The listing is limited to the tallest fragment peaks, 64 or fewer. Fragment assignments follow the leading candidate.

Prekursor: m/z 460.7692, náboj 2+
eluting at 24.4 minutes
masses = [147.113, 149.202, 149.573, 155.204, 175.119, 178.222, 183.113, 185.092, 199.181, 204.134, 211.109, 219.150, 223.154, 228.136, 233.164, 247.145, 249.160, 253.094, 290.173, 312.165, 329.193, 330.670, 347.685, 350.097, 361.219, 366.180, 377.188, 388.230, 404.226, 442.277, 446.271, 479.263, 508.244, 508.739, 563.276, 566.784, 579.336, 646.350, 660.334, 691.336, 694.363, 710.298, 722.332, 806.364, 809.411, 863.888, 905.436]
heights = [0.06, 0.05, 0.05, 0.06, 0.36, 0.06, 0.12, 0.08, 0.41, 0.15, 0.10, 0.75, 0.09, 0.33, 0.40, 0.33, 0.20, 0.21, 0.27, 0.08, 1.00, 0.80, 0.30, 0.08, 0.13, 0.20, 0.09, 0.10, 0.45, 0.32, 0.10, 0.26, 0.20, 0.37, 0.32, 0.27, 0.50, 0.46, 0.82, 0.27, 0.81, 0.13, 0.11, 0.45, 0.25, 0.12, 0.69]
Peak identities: 329.193 = y3, 694.363 = y6, 579.336 = y5, 404.226 = y7++, 199.181 = a2, 175.119 = y1, 442.277 = y4, 347.685 = y6++, 290.173 = y5++, 479.263 = b4, 366.180 = internal LDH, 312.165 = y3-NH3
Rank 1: ILDHIPGR, 0.99
Formula: C41H69N13O11 | Calculated mass: 919.5240 Da | Explained intensity: 36% | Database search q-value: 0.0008 | Order not shown by the fragments: P6-G7

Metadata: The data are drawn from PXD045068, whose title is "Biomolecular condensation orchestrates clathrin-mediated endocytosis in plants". The sample originates from Arabidopsis thaliana. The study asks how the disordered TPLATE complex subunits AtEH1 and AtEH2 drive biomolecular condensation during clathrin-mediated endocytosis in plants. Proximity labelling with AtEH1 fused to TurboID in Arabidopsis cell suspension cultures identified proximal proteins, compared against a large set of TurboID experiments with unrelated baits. Experimental condition: strain: PSB-D; material: cell suspension culture. Enzymatic digestion was performed using trypsin. The measurements were made on Q Exactive.